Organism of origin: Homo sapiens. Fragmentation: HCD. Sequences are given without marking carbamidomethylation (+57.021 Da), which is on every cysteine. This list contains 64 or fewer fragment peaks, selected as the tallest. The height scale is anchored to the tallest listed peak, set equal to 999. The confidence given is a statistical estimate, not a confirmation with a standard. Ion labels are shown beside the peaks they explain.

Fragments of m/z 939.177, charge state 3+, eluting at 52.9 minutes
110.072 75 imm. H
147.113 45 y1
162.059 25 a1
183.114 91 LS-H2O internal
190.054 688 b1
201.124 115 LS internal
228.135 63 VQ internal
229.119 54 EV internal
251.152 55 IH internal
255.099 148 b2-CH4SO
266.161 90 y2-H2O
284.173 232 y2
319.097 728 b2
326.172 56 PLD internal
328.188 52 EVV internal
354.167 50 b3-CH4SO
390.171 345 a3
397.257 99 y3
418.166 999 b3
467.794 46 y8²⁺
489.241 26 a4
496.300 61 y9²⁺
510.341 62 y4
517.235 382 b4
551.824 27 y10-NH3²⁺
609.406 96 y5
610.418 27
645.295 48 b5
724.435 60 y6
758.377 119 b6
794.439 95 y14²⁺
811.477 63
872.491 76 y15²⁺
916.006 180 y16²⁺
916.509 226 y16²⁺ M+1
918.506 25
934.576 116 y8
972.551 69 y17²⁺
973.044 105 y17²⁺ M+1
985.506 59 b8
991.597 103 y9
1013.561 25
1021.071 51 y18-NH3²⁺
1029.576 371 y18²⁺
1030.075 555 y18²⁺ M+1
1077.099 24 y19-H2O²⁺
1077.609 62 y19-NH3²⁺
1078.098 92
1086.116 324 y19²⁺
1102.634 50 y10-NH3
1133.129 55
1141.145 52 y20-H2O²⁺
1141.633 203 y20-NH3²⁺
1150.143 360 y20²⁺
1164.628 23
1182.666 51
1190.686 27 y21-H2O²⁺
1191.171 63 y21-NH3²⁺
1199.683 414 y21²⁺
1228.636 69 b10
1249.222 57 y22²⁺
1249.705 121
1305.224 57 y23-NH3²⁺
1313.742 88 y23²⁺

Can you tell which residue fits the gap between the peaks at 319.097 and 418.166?
Subtraction gives 99.069, which matches the residue mass of valine (V) (99.068).

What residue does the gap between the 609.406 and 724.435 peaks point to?
A difference of 115.029 is observed; it matches aspartate (D), residue mass 115.027.

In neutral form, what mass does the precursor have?
The m/z less the proton mass (1.00728), all multiplied by 3, is 2814.509 Da.

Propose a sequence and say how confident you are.
[Acetyl]-M[Oxidation]EVVQLNLSRPIEEQGPLDVIIHK
How sure: 0.99